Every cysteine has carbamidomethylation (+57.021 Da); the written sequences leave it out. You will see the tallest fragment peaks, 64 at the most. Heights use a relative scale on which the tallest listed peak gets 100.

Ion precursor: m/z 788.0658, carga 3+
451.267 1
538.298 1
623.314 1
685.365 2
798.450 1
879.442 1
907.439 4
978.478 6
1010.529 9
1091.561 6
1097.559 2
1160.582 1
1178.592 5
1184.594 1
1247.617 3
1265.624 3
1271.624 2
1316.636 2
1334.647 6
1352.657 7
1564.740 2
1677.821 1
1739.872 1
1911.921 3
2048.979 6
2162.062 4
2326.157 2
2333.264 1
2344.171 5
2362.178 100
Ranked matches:
1. SLLHGDFHALSSSPDLFSYIR - firm, 99%
Mods: none
Monoisotopic mass: 2361.1753 Da
Precursor mass error: +0.1 ppm
Matched intensity: 95%
Bond coverage: 14 of 20
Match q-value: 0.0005
Observed mass: 2361.176 Da
Order taken from the database: S1-L2, G5-D6, F7-H8, P14-D15, Y19-R21
Interpreted peaks: b(4) = 451.267, y(4) = 538.298, b(6) = 623.314, y(5) = 685.365, y(6) = 798.450, a(8) = 879.442, b(8) = 907.439, b(9) = 978.478, y(8) = 1010.529, b(10) = 1091.561, y(9) = 1097.559, b(11)-H2O = 1160.582, b(11) = 1178.592, y(10) = 1184.594, b(12)-H2O = 1247.617, b(12) = 1265.624, y(11) = 1271.624, b(13)-H2O = 1334.647, b(13) = 1352.657, b(15) = 1564.740, b(16) = 1677.821, y(15) = 1739.872, b(18) = 1911.921, y(18) = 2048.979, y(19) = 2162.062, p = 2362.178

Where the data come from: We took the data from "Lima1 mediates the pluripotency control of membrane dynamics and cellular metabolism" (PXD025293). The sample was obtained from Mus musculus. Proximity-biotinylated lysates (1 mg) digested with LysC/trypsin; biotinylated peptides enriched with anti-biotin antibody beads; C18 Stage tips; nanoElute C18 90 min gradient; timsTOF Pro positive mode PASEF. The sample: treatment: proximity-dependent biotinylation of Lima1 interactors; extract: anti-biotin antibody enrichment of biotinylated peptides. For digestion, trypsin was used. The experiment used timsTOF Pro as its mass spectrometer. Where isotope peaks gave a fragment's charge, it was converted to its singly charged m/z.